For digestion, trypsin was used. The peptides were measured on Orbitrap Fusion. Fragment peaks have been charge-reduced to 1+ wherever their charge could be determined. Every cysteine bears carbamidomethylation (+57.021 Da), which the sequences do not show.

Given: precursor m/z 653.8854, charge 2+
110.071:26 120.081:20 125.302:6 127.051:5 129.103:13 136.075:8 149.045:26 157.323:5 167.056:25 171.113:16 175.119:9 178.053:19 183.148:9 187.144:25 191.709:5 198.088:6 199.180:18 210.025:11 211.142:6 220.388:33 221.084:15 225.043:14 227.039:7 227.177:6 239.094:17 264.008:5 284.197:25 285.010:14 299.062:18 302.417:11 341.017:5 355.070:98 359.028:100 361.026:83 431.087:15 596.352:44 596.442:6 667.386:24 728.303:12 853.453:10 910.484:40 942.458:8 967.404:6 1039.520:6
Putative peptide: GLLLGWAPPVQR
Confidence: 0.99
Alternatives: -
Modifications: none; Formula: C62H99N17O14; Mass error: +0.4 ppm; Explained intensity: 18%; Cleavages seen: 6 of 11; Residues the ladder does not order: G1-L2, G5-W6, P8-Q11
Labelled peaks: 171.113 = b2+; 175.119 = y1+; 284.197 = b3+; 596.352 = y5+; 667.386 = y6+; 910.484 = y8+